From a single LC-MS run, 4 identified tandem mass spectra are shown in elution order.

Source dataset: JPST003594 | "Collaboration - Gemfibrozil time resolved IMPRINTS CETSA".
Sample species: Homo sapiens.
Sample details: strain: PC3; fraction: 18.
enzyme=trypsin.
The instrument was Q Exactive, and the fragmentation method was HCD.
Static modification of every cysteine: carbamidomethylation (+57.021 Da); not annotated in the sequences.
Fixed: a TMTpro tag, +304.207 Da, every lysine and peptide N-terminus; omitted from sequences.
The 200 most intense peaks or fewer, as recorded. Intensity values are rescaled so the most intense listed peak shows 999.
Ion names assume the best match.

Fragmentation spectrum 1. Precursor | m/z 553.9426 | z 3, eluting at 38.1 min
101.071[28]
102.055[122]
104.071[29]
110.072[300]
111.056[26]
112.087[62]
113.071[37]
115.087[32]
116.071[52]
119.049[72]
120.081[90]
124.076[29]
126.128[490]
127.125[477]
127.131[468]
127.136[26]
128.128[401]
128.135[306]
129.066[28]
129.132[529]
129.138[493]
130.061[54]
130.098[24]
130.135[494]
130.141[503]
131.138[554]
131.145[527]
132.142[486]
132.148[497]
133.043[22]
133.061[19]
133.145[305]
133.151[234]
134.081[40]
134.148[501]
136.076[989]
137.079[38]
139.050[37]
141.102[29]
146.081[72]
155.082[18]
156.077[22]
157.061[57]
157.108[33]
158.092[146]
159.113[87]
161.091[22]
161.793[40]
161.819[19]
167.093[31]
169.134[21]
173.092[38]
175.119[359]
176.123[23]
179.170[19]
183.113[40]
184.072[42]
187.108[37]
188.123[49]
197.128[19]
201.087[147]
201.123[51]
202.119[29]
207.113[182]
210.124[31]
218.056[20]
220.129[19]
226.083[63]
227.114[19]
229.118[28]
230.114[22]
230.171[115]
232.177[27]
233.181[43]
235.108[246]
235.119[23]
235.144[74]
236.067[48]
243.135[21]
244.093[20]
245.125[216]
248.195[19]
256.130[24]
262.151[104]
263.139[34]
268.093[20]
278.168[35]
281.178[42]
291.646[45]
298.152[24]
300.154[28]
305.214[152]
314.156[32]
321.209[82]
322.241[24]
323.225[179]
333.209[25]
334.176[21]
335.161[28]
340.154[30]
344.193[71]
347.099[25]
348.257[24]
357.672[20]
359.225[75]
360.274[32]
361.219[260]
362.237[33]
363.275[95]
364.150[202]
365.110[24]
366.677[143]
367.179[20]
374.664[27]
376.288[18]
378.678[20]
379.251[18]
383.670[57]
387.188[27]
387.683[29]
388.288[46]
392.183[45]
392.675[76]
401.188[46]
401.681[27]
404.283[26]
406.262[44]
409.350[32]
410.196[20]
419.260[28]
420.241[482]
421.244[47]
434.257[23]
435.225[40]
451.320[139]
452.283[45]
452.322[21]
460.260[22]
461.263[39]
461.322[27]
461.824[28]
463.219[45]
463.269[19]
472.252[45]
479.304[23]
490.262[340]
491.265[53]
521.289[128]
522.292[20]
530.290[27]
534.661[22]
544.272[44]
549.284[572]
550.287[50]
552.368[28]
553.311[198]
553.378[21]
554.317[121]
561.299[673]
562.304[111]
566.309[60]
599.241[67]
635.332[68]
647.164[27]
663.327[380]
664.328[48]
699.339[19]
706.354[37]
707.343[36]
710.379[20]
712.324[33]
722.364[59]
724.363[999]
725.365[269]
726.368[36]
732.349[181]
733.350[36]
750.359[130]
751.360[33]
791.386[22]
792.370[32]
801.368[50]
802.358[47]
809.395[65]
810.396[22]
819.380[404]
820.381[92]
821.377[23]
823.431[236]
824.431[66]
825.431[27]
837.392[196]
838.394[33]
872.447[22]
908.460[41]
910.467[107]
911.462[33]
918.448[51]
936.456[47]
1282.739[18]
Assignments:
175.119  y1+
262.151  y2+
361.219  y3+
490.262  y4+
561.299  y5+
724.363  y6+
823.431  y7+
910.467  y8+
420.241  b1+
549.284  b2+
663.327  b3+
750.359  b4+
837.392  b5+
936.456  b6+
157.108  y1-H2O+
158.092  y1-NH3+
245.125  y2-NH3+
344.193  y3-NH3+
472.252  y4-H2O+
544.272  y5-NH3+
706.354  y6-H2O+
707.343  y6-NH3+
732.349  b4-H2O+
819.380  b5-H2O+
918.448  b6-H2O+
521.289  a2+
635.332  a3+
722.364  a4+
809.395  a5+
908.460  a6+
159.113  SV-CO internal
173.092  AE-CO internal
187.108  SV internal
201.087  AE internal
201.123  EV-CO internal
207.113  YA-CO internal
226.083  EN-H2O internal
229.118  EV internal
235.108  YA internal
235.144  VY-CO internal
244.093  EN internal
263.139  VY internal
300.154  AEV internal
334.176  VYA internal
364.150  YAE internal
387.188  AEVS internal
463.219  VYAE internal
102.055  imm E
112.087  imm R-NH3
136.076  imm Y
305.214  intact tag
126.128  reporter
127.125  reporter
127.131  reporter
127.136  reporter
128.128  reporter
128.135  reporter
129.132  reporter
129.138  reporter
130.135  reporter
130.141  reporter
131.138  reporter
131.145  reporter
132.142  reporter
132.148  reporter
133.145  reporter
133.151  reporter
134.148  reporter
137.079  imm Y M+1
176.123  y1+ M+1
421.244  b1+ M+1
491.265  y4+ M+1
522.292  a2+ M+1
550.287  b2+ M+1
562.304  y5+ M+1
664.328  b3+ M+1
725.365  y6+ M+1
726.368  y6+ M+2
733.350  b4-H2O+ M+1
751.360  b4+ M+1
810.396  a5+ M+1
820.381  b5-H2O+ M+1
824.431  y7+ M+1
825.431  y7+ M+2
838.394  b5+ M+1
911.462  y8+ M+1
Putative IDs: {"DENSSVYAEVSR": "99%"}
Formula: C63[13C]7H111N17[15N]2O27; Measured neutral mass: 1658.806 Da

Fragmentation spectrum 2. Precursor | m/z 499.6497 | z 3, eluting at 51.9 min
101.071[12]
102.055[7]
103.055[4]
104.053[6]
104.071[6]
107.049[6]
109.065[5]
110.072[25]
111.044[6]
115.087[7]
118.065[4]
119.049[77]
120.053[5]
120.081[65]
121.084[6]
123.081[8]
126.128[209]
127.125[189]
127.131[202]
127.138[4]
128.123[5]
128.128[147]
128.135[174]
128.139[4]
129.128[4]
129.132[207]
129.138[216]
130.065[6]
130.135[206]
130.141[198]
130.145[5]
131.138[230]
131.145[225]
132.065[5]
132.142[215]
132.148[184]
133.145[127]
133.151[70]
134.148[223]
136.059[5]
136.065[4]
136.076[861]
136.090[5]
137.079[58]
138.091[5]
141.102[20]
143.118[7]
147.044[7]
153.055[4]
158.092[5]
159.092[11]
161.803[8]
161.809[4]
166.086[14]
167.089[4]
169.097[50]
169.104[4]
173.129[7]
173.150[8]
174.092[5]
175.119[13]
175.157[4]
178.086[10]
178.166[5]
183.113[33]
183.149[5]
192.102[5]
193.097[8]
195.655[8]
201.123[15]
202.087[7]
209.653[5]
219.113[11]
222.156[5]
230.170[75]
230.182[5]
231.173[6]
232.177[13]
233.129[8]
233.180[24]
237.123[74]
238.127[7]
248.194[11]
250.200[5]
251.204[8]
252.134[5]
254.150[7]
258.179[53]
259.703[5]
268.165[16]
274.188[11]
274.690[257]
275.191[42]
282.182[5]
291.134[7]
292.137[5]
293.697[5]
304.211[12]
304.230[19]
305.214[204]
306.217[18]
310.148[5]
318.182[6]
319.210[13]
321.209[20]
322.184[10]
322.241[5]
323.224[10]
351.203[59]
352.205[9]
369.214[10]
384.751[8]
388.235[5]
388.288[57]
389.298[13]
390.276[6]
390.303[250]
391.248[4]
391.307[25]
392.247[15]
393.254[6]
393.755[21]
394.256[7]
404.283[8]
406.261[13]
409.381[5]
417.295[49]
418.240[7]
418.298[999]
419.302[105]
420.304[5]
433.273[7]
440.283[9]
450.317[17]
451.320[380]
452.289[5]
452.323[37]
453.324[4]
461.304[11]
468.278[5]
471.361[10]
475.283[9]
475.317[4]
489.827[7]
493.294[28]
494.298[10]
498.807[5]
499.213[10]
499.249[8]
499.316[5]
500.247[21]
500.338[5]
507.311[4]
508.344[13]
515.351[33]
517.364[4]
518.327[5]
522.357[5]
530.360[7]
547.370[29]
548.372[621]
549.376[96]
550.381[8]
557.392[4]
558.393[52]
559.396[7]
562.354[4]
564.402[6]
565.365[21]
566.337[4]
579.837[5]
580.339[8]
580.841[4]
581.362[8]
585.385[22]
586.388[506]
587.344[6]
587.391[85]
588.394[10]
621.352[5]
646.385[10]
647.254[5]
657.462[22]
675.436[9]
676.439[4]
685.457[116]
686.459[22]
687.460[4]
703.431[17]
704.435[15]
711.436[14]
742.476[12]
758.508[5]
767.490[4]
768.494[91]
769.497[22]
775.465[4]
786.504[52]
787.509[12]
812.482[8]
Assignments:
451.320  y1+
548.372  y2+
274.690  y2++
711.436  y3+
812.482  y4+
418.298  b1+
515.351  b2+
586.388  b3+
685.457  b4+
786.504  b5+
530.360  y2-H2O+
768.494  b5-H2O+
390.303  a1+
558.393  a3+
657.462  a4+
758.508  a5+
141.102  PA-CO internal
169.097  PA internal
173.129  VT-CO internal
183.113  VT-H2O internal
201.123  VT internal
268.165  PAV internal
369.214  PAVT internal
136.076  imm Y
305.214  intact tag
126.128  reporter
127.125  reporter
127.131  reporter
127.138  reporter
128.123  reporter
128.128  reporter
128.135  reporter
128.139  reporter
129.128  reporter
129.132  reporter
129.138  reporter
130.135  reporter
130.141  reporter
130.145  reporter
131.138  reporter
131.145  reporter
132.142  reporter
132.148  reporter
133.145  reporter
133.151  reporter
134.148  reporter
137.079  imm Y M+1
275.191  y2++ M+1
306.217  intact tag M+1
391.307  a1+ M+1
419.302  b1+ M+1
420.304  b1+ M+2
452.323  y1+ M+1
453.324  y1+ M+2
549.376  y2+ M+1
550.381  y2+ M+2
559.396  a3+ M+1
587.391  b3+ M+1
588.394  b3+ M+2
686.459  b4+ M+1
687.460  b4+ M+2
769.497  b5-H2O+ M+1
787.509  b5+ M+1
Putative IDs: {"IPAVTYPK": "99%"}
Formula: C59[13C]14H119N11[15N]4O17; Measured neutral mass: 1495.927 Da

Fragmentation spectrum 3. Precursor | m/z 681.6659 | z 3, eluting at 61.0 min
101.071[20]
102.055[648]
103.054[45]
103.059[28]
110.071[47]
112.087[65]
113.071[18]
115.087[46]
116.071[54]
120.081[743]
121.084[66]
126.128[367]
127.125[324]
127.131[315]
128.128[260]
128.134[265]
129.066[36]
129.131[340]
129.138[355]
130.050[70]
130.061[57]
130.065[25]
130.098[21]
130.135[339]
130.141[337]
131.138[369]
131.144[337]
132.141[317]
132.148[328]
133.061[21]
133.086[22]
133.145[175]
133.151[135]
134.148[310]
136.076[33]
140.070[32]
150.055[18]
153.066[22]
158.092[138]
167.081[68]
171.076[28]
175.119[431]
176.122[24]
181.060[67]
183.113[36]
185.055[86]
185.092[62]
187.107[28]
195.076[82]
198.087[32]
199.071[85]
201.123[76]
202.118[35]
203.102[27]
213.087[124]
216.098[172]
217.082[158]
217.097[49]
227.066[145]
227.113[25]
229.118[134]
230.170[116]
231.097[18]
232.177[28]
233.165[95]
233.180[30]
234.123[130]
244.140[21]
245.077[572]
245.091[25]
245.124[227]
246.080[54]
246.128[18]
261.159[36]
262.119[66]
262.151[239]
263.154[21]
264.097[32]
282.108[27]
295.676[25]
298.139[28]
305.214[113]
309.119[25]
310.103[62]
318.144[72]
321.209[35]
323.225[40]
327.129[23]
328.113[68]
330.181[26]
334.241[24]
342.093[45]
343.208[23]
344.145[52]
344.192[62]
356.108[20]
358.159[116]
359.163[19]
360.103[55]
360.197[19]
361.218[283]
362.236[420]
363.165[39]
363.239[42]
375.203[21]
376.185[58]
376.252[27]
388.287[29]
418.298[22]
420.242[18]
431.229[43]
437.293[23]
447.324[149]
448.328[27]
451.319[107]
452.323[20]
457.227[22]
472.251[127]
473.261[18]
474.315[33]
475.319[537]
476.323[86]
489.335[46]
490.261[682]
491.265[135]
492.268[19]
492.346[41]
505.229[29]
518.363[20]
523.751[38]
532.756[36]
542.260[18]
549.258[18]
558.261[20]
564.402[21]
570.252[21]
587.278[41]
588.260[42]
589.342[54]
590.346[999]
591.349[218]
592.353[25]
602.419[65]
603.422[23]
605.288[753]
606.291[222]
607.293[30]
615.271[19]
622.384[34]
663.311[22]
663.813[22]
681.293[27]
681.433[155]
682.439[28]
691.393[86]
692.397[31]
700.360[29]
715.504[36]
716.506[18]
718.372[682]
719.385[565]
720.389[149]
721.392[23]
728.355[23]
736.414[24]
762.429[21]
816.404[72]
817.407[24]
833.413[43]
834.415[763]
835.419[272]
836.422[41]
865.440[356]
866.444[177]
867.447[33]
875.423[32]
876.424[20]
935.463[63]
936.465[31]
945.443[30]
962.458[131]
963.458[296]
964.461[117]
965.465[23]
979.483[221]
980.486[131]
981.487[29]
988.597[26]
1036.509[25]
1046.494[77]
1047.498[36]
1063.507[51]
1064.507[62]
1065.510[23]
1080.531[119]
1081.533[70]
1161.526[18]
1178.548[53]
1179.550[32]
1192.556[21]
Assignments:
175.119  y1+
262.151  y2+
361.218  y3+
490.261  y4+
605.288  y5+
718.372  y6+
865.440  y7+
979.483  y8+
1080.531  y9+
362.236  b1+
475.319  b2+
590.346  b3+
719.385  b4+
834.415  b5+
963.458  b6+
1064.507  b7+
1178.548  b8+
158.092  y1-NH3+
244.140  y2-H2O+
245.124  y2-NH3+
343.208  y3-H2O+
344.192  y3-NH3+
472.251  y4-H2O+
587.278  y5-H2O+
588.260  y5-NH3+
700.360  y6-H2O+
962.458  y8-NH3+
1063.507  y9-NH3+
1192.556  y10-NH3+
816.404  b5-H2O+
945.443  b6-H2O+
1046.494  b7-H2O+
1161.526  b8-NH3+
334.241  a1+
447.324  a2+
691.393  a4+
935.463  a6+
1036.509  a7+
187.107  VS internal
198.087  TN-H2O internal
201.123  LD-CO internal
203.102  ET-CO internal
213.087  ET-H2O internal
216.098  TN internal
217.082  DE-CO internal
227.066  DE-H2O internal
229.118  LD internal
231.097  ET internal
233.165  FL-CO internal
234.123  NF-CO internal
245.077  DE internal
261.159  FL internal
262.119  NF internal
342.093  DED-H2O internal
344.145  DEV internal
358.159  LDE internal
360.103  DED internal
363.165  TNF internal
375.203  NFL internal
376.185  FLD internal
457.227  LDEV internal
505.229  FLDE internal
102.055  imm E
112.087  imm R-NH3
120.081  imm F
305.214  intact tag
126.128  reporter
127.125  reporter
127.131  reporter
128.128  reporter
128.134  reporter
129.131  reporter
129.138  reporter
130.135  reporter
130.141  reporter
131.138  reporter
131.144  reporter
132.141  reporter
132.148  reporter
133.145  reporter
133.151  reporter
134.148  reporter
103.059  imm E M+1
121.084  imm F M+1
176.122  y1+ M+1
246.080  DE internal M+1
246.128  y2-NH3+ M+1
263.154  y2+ M+1
359.163  LDE internal M+1
363.239  b1+ M+1
448.328  a2+ M+1
476.323  b2+ M+1
491.265  y4+ M+1
492.268  y4+ M+2
591.349  b3+ M+1
592.353  b3+ M+2
606.291  y5+ M+1
607.293  y5+ M+2
692.397  a4+ M+1
720.389  b4+ M+1
721.392  b4+ M+2
817.407  b5-H2O+ M+1
835.419  b5+ M+1
836.422  b5+ M+2
866.444  y7+ M+1
867.447  y7+ M+2
936.465  a6+ M+1
964.461  b6+ M+1
965.465  b6+ M+2
980.486  y8+ M+1
981.487  y8+ M+2
1047.498  b7-H2O+ M+1
1065.510  b7+ M+1
1081.533  y9+ M+1
1179.550  b8+ M+1
Putative IDs: {"GLDEDETNFLDEVSR": "99%"}
Formula: C80[13C]7H136N20[15N]2O34; Measured neutral mass: 2041.976 Da

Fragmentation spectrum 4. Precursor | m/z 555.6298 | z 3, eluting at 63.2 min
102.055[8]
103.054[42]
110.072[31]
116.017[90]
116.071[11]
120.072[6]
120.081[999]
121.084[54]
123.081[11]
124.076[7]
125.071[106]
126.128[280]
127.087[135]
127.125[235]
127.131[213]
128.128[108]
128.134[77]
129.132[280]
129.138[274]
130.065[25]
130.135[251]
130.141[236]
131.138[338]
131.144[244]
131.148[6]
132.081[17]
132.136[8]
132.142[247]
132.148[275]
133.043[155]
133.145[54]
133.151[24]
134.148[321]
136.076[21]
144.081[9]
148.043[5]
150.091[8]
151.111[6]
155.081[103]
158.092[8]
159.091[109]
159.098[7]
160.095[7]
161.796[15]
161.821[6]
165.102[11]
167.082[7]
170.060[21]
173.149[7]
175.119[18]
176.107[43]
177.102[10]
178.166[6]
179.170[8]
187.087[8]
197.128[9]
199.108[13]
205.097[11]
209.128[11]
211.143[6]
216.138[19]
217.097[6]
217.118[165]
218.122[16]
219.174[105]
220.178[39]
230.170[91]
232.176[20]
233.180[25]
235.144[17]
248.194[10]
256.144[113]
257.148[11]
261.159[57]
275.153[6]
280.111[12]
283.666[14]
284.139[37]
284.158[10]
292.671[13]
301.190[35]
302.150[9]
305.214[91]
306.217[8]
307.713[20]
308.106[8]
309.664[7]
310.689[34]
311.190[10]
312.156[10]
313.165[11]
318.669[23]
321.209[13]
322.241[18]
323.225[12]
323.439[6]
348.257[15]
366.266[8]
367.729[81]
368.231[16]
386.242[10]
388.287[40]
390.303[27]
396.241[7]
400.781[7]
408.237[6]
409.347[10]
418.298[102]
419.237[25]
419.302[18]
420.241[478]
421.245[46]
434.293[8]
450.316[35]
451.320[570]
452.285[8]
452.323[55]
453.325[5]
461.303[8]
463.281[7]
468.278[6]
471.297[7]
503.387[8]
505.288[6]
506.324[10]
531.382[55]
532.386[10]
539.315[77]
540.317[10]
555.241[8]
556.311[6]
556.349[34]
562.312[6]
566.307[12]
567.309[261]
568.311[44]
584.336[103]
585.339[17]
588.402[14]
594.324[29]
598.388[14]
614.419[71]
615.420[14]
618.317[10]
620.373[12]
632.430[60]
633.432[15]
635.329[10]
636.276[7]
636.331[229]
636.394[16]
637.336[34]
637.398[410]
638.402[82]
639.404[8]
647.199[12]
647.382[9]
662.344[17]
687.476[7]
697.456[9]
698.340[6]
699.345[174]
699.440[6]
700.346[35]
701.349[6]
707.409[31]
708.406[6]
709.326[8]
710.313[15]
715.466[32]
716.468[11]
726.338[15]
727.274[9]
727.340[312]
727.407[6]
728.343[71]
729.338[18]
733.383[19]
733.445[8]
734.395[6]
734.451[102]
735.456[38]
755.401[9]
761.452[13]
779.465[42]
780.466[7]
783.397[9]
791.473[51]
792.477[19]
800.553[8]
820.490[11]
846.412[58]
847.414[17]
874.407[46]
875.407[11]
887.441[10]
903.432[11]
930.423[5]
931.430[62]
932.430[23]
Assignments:
451.320  y1+
637.398  y2+
734.451  y3+
367.729  y3++
791.473  y4+
396.241  y4++
420.241  b1+
567.309  b2+
727.340  b3+
874.407  b4+
931.430  b5+
434.293  y1-NH3+
620.373  y2-NH3+
310.689  y2-NH3++
709.326  b3-H2O+
539.315  a2+
699.345  a3+
846.412  a4+
903.432  a5+
127.087  GP-CO internal
155.081  GP internal
177.102  FG-CO internal
205.097  FG internal
256.144  PW-CO internal
280.111  FC-CO internal
284.139  PW internal
302.150  FGP internal
308.106  FC internal
120.081  imm F
133.043  imm C(cam)
159.091  imm W
305.214  intact tag
126.128  reporter
127.125  reporter
127.131  reporter
128.128  reporter
128.134  reporter
129.132  reporter
129.138  reporter
130.135  reporter
130.141  reporter
131.138  reporter
131.144  reporter
131.148  reporter
132.136  reporter
132.142  reporter
132.148  reporter
133.145  reporter
133.151  reporter
134.148  reporter
121.084  imm F M+1
160.095  imm W M+1
257.148  PW-CO internal M+1
306.217  intact tag M+1
311.190  y2-NH3++ M+1
368.231  y3++ M+1
421.245  b1+ M+1
452.323  y1+ M+1
453.325  y1+ M+2
540.317  a2+ M+1
568.311  b2+ M+1
638.402  y2+ M+1
639.404  y2+ M+2
700.346  a3+ M+1
701.349  a3+ M+2
728.343  b3+ M+1
735.456  y3+ M+1
792.477  y4+ M+1
847.414  a4+ M+1
875.407  b4+ M+1
932.430  b5+ M+1
Putative IDs: {"DFCFGPWK": "99%"}
Formula: C67[13C]14H115N13[15N]4O18S; Measured neutral mass: 1663.868 Da